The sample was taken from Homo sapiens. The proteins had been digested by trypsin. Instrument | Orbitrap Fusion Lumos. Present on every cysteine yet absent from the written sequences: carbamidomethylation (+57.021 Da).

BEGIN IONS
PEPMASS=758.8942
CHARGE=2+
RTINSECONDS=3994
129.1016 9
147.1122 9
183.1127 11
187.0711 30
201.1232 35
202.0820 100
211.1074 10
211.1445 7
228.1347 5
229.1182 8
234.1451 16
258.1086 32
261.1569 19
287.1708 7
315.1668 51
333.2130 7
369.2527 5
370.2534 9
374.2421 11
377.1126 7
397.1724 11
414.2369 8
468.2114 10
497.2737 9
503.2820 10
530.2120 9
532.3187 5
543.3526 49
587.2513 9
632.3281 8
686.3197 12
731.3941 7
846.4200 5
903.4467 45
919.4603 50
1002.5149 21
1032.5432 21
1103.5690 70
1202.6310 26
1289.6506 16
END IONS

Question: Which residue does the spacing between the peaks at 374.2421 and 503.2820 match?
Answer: The gap comes to 129.0399. The residue that fits is glutamate (E), residue mass 129.0426.

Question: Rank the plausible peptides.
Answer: SNIVTVGDVEEINK
Confidence: almost certain, 99%

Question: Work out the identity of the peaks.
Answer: 202.0820 b2, 1103.5690 y10, 315.1668 b3, 903.4467 y8, 201.1232 internal-VT, 1202.6310 y11, 1002.5149 y9, 261.1569 y2, 183.1127 internal-VT-H2O, 374.2421 y3, 503.2820 y4, 497.2737 b5-H2O, 129.1016 y1-H2O, 147.1122 y1, 414.2369 b4, 632.3281 y5, 287.1708 a3, 731.3941 y6, 228.1347 internal-NI, 846.4200 y7
Likely co-fragmented peptide: EVGEAICTDPLVSK (2+, m/z 759.38): 229.1182 b2, 234.1451 y2, 333.2130 y3, 543.3526 y5, 919.4603 y8, 1032.5432 y9, 1289.6506 y12